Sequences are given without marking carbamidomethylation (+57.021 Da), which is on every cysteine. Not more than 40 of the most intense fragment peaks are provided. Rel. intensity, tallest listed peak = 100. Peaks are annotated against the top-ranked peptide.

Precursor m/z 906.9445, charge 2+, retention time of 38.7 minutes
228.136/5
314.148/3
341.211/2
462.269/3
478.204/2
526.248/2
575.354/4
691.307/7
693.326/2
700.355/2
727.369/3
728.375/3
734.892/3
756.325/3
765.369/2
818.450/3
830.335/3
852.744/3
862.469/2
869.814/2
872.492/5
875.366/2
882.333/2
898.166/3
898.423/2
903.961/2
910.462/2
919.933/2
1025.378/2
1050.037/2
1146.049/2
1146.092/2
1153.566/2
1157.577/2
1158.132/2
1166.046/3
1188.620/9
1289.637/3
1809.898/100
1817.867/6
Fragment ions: 462.27 = y4 | 478.20 = b5-CH4SO | 575.35 = y5 | 872.49 = y8 | 898.42 = precursor-NH3++
Plausible peptides:
1. AHM[Oxidation]ADNVWPAEIPAFK [0.60]
2. other [0.40]
Precursor neutral mass: 1811.874 Da

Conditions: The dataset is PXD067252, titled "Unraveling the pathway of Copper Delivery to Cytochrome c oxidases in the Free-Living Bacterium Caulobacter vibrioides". Sample organism: Caulobacter vibrioides NA1000. Protease used: trypsin. Instrument of acquisition: timsTOF Pro.